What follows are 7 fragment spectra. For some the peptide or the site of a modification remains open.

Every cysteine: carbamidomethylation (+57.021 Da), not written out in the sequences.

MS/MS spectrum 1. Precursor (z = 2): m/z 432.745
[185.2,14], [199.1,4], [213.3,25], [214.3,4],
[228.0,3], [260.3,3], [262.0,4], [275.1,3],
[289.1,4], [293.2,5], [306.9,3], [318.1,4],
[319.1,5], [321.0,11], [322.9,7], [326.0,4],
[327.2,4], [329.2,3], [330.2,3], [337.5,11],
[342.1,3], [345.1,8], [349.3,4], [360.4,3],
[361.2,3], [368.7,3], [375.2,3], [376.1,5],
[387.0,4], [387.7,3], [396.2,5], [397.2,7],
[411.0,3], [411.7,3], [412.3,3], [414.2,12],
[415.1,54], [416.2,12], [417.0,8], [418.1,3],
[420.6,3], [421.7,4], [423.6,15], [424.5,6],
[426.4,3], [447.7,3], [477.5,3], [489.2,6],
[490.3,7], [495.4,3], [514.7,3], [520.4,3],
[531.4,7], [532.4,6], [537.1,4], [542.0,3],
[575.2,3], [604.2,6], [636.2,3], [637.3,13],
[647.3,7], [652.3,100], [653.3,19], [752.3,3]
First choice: unidentified

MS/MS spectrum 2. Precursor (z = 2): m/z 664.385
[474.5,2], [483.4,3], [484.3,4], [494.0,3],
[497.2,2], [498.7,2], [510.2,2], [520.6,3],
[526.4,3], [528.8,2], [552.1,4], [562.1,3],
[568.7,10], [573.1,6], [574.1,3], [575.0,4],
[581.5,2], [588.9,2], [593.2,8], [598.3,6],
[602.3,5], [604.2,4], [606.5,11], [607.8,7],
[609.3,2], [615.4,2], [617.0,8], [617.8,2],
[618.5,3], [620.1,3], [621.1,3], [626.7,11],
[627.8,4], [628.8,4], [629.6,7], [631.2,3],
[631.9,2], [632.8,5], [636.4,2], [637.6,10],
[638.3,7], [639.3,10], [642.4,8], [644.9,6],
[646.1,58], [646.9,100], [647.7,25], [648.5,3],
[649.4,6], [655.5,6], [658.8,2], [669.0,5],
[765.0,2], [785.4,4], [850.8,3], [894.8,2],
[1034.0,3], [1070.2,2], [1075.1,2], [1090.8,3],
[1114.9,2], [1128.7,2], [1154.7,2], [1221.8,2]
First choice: no reliable match

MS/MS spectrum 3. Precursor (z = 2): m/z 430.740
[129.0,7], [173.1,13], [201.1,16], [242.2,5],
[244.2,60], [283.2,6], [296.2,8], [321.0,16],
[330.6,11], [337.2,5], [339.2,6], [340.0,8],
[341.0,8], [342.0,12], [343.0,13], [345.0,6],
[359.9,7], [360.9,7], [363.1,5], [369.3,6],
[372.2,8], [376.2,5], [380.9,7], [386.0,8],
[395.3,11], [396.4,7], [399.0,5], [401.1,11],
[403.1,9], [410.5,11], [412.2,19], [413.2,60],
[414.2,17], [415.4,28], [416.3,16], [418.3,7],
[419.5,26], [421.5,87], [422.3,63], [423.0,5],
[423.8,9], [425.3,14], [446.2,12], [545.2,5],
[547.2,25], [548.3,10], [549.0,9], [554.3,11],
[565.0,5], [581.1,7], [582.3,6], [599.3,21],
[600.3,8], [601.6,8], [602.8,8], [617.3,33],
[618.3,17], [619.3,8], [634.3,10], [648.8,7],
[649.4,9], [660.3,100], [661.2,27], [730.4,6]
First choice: VTLTSDPK, leaning
Peak annotations:
129.0  y1-H2O
173.1  a2
201.1  b2
244.2  y2
296.2  b3-H2O
415.4  b4
421.5  p-H2O^2
446.2  y4
547.2  y5
548.3  y5 isotope
599.3  b6-H2O
600.3  b6-H2O isotope
617.3  b6
618.3  b6 isotope
660.3  y6
661.2  y6 isotope

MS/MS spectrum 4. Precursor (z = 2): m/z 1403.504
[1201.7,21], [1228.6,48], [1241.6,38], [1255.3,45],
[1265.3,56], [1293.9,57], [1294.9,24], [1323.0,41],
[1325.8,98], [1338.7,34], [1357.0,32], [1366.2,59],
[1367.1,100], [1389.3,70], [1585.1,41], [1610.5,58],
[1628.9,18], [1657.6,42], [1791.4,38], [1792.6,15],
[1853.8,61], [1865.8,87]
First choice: no confident match

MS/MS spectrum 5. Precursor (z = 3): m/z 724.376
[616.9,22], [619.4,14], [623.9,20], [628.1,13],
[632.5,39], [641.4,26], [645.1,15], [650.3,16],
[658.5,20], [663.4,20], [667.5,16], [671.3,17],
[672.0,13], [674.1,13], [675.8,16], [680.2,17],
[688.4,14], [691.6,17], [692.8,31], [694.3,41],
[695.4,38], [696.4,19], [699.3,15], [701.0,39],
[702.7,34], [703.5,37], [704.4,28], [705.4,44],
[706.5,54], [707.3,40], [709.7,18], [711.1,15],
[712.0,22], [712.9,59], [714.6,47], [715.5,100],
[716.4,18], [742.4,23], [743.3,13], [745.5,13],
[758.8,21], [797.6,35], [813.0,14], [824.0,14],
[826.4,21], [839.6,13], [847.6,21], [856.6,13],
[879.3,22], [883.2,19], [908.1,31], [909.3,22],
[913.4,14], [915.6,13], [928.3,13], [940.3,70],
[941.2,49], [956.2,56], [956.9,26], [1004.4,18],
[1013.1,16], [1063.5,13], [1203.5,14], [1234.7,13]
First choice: VCQGTLQALASASALSSEHLK, tentative
Peak annotations:
641.4  b6-H2O
692.8  y14^2
1013.1  b20^2

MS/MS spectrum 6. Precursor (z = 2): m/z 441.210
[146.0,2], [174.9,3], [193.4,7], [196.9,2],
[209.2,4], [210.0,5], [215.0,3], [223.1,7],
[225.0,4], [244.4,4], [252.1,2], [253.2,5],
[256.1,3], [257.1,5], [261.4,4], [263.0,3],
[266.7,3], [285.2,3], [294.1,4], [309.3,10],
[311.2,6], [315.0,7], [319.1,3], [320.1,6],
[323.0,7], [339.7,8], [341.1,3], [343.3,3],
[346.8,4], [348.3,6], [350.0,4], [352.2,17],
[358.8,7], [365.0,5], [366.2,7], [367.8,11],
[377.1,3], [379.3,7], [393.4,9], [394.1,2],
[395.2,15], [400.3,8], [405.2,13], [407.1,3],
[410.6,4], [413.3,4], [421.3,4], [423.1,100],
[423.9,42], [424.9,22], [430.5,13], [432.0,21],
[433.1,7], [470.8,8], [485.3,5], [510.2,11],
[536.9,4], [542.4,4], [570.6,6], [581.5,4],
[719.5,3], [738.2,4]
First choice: unidentified

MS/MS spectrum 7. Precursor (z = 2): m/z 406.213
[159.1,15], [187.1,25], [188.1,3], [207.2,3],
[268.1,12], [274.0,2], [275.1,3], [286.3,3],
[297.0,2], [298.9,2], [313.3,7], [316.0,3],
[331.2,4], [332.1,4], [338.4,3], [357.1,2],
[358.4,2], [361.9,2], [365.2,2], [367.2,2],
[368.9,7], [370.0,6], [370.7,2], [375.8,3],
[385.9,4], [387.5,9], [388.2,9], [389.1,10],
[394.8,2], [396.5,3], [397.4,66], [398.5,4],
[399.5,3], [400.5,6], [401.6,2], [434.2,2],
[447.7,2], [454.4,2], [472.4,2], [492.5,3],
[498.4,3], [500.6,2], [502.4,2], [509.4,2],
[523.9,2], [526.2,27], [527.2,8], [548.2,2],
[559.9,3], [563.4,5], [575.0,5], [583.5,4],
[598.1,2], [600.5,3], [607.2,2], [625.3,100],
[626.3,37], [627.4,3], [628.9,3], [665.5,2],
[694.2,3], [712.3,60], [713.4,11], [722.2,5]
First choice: VSVESYK, fairly confident
Peak annotations:
159.1  a2
187.1  b2
268.1  b3-H2O
286.3  b3
397.4  p-H2O^2
526.2  y4
527.2  y4 isotope
607.2  y5-H2O
625.3  y5
626.3  y5 isotope
712.3  y6
713.4  y6 isotope

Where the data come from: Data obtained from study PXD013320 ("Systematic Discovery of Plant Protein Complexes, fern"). Organism: Ceratopteris richardii. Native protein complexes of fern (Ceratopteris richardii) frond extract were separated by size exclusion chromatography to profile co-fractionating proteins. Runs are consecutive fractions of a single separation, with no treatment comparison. The sample was digested using trypsin. Instrument: Orbitrap Fusion. Fragment m/z values are accurate only to about 0.5.